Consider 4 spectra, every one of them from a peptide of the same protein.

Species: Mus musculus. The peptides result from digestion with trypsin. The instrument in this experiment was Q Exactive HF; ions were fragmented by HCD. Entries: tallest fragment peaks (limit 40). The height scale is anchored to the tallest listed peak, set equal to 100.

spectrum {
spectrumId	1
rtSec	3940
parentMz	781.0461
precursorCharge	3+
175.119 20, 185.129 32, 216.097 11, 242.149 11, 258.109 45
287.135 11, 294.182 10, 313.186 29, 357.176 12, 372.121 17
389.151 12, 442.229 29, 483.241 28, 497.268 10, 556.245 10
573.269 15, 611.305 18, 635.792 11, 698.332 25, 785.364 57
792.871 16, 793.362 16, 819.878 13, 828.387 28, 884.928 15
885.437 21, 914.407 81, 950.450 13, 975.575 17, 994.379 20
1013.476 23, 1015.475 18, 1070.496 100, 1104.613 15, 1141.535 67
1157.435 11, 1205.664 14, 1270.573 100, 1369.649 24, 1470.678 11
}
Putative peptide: ALQEMLANTVEAGVESSQGGGHR (0.99)
Peak identities: 175.119 -> y1, 185.129 -> b2, 216.097 -> internal NT, 242.149 -> internal LQ, 258.109 -> internal QE, 287.135 -> internal ANT, 313.186 -> b3, 389.151 -> internal QEM, 442.229 -> b4, 483.241 -> y5, 556.245 -> b5-NH3, 573.269 -> b5, 611.305 -> y6, 635.792 -> y13^2, 698.332 -> y7, 785.364 -> y8, 792.871 -> y16^2, 819.878 -> y17-NH3^2, 828.387 -> y17^2, 884.928 -> y18^2, 885.437 -> y18^2 M+1, 914.407 -> y9, 950.450 -> y19^2, 1013.476 -> y10, 1070.496 -> y11, 1141.535 -> y12, 1270.573 -> y13, 1369.649 -> y14
Probable co-eluting peptide: VGEATETALTTLVEK/2 at m/z 781.42, with 357.176 -> b4, 975.575 -> y9, 1104.613 -> y10, 1205.664 -> y11

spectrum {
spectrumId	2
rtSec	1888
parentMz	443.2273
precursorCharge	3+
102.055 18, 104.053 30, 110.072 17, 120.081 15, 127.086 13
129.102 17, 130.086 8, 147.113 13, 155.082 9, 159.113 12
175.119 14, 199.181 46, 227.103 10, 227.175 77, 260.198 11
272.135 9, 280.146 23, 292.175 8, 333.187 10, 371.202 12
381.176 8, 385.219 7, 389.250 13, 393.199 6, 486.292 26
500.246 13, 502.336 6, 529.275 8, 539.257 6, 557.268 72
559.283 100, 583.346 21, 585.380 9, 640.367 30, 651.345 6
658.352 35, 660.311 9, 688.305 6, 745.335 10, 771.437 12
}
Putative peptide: RDVEGMGPPEIK (0.99)
Peak identities: 102.055 -> immonium E, 104.053 -> immonium M, 129.102 -> y1-H2O, 130.086 -> y1-NH3, 147.113 -> y1, 260.198 -> y2, 272.135 -> b2, 292.175 -> y5^2, 371.202 -> b3, 381.176 -> internal GPPE, 486.292 -> y4, 500.246 -> b4, 529.275 -> a5, 539.257 -> b5-H2O, 557.268 -> b5, 583.346 -> y5, 640.367 -> y6, 660.311 -> a6, 688.305 -> b6, 745.335 -> b7

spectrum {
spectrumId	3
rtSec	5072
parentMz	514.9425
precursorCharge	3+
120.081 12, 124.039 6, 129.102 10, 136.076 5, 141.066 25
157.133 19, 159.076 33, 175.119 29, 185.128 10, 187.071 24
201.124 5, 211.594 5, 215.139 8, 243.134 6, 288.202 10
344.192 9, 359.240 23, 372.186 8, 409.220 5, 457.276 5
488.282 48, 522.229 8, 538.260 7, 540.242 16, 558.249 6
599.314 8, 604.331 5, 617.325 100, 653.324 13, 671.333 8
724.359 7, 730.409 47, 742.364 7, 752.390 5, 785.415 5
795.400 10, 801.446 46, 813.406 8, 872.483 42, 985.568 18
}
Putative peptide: GEGGSGLLAAIEEAIR (0.99)
Peak identities: 157.133 -> internal LA-CO, 159.076 -> a2, 175.119 -> y1, 185.128 -> internal LA, 187.071 -> b2, 215.139 -> internal IE-CO, 243.134 -> internal IE, 288.202 -> y2, 359.240 -> y3, 488.282 -> y4, 540.242 -> b7-H2O, 558.249 -> b7, 599.314 -> y5-H2O, 617.325 -> y5, 653.324 -> b8-H2O, 671.333 -> b8, 724.359 -> b9-H2O, 730.409 -> y6, 785.415 -> a10, 795.400 -> b10-H2O, 801.446 -> y7, 813.406 -> b10, 872.483 -> y8, 985.568 -> y9

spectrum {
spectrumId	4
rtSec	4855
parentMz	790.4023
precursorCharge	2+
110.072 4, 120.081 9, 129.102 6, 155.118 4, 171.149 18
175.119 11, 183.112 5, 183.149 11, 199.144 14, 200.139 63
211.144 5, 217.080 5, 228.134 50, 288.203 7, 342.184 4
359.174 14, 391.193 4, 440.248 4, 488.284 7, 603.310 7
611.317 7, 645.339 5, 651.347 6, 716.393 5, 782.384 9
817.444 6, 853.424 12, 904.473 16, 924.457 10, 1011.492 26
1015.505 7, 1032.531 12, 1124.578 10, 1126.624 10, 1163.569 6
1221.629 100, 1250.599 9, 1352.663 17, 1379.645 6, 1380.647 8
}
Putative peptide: NIMPLSAAMFLSER (0.99)
Peak identities: 120.081 -> immonium F, 175.119 -> y1, 183.149 -> internal PL-CO, 200.139 -> a2, 211.144 -> internal PL, 217.080 -> internal SE, 228.134 -> b2, 342.184 -> internal IMP, 359.174 -> b3, 391.193 -> y3, 440.248 -> internal PLSAA, 611.317 -> y11^2, 651.347 -> y5, 782.384 -> y6, 853.424 -> y7, 924.457 -> y8, 1011.492 -> y9, 1124.578 -> y10, 1221.629 -> y11, 1352.663 -> y12
Probable co-eluting peptide: VVESMQSTLDAEIR/2 at m/z 789.40, with 199.144 -> b2, 288.203 -> y2, 488.284 -> y4, 603.310 -> y5, 716.393 -> y6, 817.444 -> y7, 904.473 -> y8, 1032.531 -> y9, 1163.569 -> y10, 1250.599 -> y11, 1379.645 -> y12

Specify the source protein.
Ryanodine receptor 1 (Ryr1, E9PZQ0).